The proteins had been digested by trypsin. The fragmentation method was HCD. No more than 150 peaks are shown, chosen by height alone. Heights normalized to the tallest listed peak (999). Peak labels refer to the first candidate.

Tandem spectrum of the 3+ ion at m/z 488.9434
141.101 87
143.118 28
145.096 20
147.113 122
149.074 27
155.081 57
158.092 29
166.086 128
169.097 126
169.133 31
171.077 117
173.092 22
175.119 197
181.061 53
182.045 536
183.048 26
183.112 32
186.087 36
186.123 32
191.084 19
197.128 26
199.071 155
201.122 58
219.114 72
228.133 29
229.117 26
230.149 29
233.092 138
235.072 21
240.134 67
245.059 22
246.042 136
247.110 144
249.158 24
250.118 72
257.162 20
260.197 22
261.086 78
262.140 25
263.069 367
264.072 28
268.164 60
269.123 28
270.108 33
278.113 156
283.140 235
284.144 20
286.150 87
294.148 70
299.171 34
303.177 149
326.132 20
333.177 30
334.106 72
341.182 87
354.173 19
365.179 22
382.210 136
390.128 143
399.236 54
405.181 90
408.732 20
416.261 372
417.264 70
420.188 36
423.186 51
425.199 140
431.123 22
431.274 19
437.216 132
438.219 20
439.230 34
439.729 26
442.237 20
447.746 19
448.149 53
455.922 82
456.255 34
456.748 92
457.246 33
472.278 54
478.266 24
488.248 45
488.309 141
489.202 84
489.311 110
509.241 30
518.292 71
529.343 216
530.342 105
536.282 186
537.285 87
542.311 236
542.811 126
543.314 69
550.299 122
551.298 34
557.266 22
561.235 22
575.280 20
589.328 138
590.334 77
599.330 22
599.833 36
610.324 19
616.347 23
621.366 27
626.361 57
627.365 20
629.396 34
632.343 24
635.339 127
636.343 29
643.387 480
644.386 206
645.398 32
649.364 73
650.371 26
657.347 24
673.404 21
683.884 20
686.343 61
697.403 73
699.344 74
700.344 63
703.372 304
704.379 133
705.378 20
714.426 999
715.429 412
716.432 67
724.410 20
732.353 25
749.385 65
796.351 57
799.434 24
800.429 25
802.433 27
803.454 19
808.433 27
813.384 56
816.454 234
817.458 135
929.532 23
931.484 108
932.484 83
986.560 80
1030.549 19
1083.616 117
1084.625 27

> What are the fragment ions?
y1 (147.113) | y2 (262.140) | y3 (333.177) | y4 (518.292) | y5 (589.328) | y6 (703.372) | y7 (816.454) | y7^2 (408.732) | y8 (929.532) | y9 (986.560) | y10 (1083.616) | y10^2 (542.311) | y11^2 (599.330) | y13^3 (455.922) | b2 (197.128) | b3 (268.164) | b4 (382.210) | b6 (536.282) | b7 (649.364) | y6-NH3 (686.343) | y7-NH3 (799.434) | b4-NH3 (365.179) | b7-NH3 (632.343) | a2 (169.133) | a7 (621.366) | int(NPG) (269.123) | int(PAN) (283.140) | int(LNA) (299.171) | int(PANPG) (437.216) | int(NAK[Carbamidomethyl]A) (442.237) | int(PANPGI) (550.299) | int(PAN) 13C (284.144) | int(PANPG) 13C (438.219) | y13^3 13C (456.255) | b6 13C (537.285) | y10^2 13C (542.811) | y10^2 13C2 (543.314) | int(PANPGI) 13C (551.298) | y5 13C (590.334) | b7 13C (650.371) | y6 13C (704.379) | y6 13C2 (705.378) | y7 13C (817.458) | y10 13C (1084.625)

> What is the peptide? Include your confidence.
VPANPGILNAK[Carbamidomethyl]ADK (probable, 90%)